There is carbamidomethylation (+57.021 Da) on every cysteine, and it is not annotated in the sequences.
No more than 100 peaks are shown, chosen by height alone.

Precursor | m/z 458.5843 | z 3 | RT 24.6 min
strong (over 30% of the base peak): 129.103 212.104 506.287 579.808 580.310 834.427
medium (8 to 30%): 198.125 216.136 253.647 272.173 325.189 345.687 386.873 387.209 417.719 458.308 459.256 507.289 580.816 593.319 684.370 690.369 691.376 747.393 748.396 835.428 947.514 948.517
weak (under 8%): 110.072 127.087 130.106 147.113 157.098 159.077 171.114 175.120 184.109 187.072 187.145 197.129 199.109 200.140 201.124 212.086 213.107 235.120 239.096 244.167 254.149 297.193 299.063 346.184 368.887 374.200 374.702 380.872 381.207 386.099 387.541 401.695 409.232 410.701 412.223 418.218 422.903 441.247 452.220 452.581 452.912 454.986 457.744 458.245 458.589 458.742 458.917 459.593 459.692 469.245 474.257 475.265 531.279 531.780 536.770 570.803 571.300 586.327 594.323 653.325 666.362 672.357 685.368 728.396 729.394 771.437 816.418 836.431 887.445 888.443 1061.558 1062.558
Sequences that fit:
#1 SKPNISGPSPHPR: firm
Elemental formula: C59H96N20O18; Calculated mass: 1372.7211 Da; Precursor mass error: +7.2 ppm; Protein: F-box only protein 42 (FBXO42, Q6P3S6); Position in protein: 271-283; Protein's organism: Homo sapiens; Residues whose order the peaks leave open: S1-K2
Matched peaks:
212.104 internal-PN
579.808 y11^2
834.427 y8
580.310 y11^2 isotope
506.287 y4
272.173 y2
216.136 b2
747.393 y7
690.369 y6
386.873 y11^3
835.428 y8 isotope
580.816 y11^2 2nd isotope
947.514 y9
253.647 y4^2
325.189 internal-PNI
198.125 b2-H2O
507.289 y4 isotope
748.396 y7 isotope
387.209 y11^3 isotope
417.719 y8^2
593.319 y5
684.370 b7
691.376 y6 isotope
345.687 y6^2
948.517 y9 isotope
387.541 y11^3 2nd isotope
409.232 y3
571.300 y11-NH3^2
412.223 internal-PNIS
175.120 y1
374.200 y7^2
254.149 y4^2 isotope
570.803 y11-H2O^2
213.107 internal-PN isotope
184.109 internal-PN-CO
469.245 internal-PNISG
816.418 y8-H2O
531.279 y10^2
474.257 y9^2
594.323 y5 isotope
1061.558 y10
374.702 y7^2 isotope
235.120 internal-PH
199.109 b2-NH3
452.912 parent-NH3^3
1062.558 y10 isotope
531.780 y10^2 isotope
836.431 y8 2nd isotope
418.218 y8^2 isotope
110.072 imm. H
685.368 b7 isotope
201.124 internal-IS
666.362 b7-H2O
157.098 b3^2
452.581 parent-H2O^3
672.357 y6-H2O

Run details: The biological source of the sample is Homo sapiens. Precursor fragmentation: HCD.